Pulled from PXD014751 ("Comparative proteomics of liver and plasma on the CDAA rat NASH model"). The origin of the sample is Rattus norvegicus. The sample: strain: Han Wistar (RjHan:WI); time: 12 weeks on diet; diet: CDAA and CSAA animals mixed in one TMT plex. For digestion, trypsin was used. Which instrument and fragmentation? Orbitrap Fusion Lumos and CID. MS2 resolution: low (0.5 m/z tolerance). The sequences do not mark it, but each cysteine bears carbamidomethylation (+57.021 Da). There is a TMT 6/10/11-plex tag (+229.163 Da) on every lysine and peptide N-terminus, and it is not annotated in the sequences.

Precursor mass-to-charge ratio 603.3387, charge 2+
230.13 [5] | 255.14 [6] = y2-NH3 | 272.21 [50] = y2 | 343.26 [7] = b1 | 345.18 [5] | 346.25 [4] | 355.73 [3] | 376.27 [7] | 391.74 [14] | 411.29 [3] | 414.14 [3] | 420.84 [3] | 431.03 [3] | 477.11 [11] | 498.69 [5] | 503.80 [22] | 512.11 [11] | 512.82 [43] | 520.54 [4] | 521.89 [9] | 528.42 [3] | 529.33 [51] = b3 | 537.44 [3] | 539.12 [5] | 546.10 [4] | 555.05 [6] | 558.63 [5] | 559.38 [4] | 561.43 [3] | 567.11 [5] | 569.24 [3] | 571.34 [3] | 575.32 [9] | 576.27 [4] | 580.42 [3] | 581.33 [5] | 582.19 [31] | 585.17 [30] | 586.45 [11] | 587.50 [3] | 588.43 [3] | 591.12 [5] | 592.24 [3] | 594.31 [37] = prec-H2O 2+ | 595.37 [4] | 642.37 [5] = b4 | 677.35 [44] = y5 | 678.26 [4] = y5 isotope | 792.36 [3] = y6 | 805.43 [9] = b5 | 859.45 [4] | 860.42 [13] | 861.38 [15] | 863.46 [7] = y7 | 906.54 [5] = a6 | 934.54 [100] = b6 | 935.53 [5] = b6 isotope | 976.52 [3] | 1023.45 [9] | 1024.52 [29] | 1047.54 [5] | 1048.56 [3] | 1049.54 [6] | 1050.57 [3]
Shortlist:
  LADLYEPR (confidence 0.99)
Precursor mass error: -2.2 ppm; Bonds covered: 6 of 7; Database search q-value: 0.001; Protein's organism: Rattus norvegicus